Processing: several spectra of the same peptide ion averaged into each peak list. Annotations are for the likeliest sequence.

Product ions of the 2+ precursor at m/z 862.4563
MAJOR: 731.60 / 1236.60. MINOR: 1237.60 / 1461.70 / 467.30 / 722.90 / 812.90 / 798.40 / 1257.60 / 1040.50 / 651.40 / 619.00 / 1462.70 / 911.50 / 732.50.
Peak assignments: 467.30 y3+ +YER, 651.40 y5+ +AI, 798.40 y6+ +F, 911.50 y7+ +L, 1040.50 y8+ +E, 1236.60 y10+ +PV, 1461.70 y12+ +PQ, 731.60 y12++, 812.90 y13++ +Y, 1257.60 b11+, 1237.60 y10+ iso1, 1462.70 y12+ iso1
Hits:
#1 VYPQPVELFAIYER - very high
Intensity explained: 97% | Protein match: Mitochondrial import receptor subunit tom20 (tom20, O14225) | Protein's organism: Schizosaccharomyces pombe | Order not fixed by the main ion series: P3-Q4, P5-V6, A10-I11, Y12-R14

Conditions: Sampled organism(s): Schizosaccharomyces pombe. Precursor fragmentation: CID. Fragments were measured at unit resolution, so match them within 0.5 m/z.